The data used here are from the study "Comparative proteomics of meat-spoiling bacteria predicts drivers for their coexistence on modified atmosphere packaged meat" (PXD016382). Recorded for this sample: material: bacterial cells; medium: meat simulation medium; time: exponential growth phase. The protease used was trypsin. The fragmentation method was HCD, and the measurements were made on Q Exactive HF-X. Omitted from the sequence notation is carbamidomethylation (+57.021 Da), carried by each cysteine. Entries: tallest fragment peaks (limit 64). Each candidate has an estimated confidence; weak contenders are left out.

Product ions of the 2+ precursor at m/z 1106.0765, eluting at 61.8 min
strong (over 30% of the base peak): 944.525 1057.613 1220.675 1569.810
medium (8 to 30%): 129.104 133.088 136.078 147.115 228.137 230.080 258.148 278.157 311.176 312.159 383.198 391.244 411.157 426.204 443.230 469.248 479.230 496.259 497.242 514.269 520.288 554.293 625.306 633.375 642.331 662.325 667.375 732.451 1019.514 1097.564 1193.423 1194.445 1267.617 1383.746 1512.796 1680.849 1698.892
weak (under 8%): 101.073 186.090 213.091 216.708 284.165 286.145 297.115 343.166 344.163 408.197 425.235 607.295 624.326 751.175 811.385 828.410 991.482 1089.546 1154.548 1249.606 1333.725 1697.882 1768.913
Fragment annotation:
  147.115 y1
  278.157 y2
  391.244 y3
  520.288 y4
  633.375 y5
  732.451 y6
  944.525 y8
  1057.613 y9
  1220.675 y10
  1383.746 y11
  1512.796 y12
  1569.810 y13
  1697.882 y14
  1768.913 y15
  258.148 b3
  443.230 b5
  514.269 b6
  642.331 b7
  1267.617 b12
  1680.849 y14-17
  1019.514 y18-17^2+
  311.176 b4-18
  426.204 b5-17
  496.259 b6-18
  497.242 b6-17
  624.326 b7-18
  625.306 b7-17
  1249.606 b12-18
  129.104 a2
  1097.564 p-17^2+
  186.090 int. AN
  213.091 int. PD
  312.159 int. PDV
  344.163 int. GTAN
  554.293 int. PDVIE
  667.375 int. PDVIEI
  101.073 immonium Q
  136.078 immonium Y
  1698.892 y14 M+1
Match: VGTANAQGEYYLPDVIEIMK (0.90)
Modified residues: none; Mass error: +20.6 ppm; Matched intensity: 73%; Bonds covered: 15 of 19; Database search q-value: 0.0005; Protein match: Bifunctional protein GlmU (glmU, A0AAW9JRB1); Residues: 188-207; Stretches of unproven order: V1-T3, A4-N5, P13-D14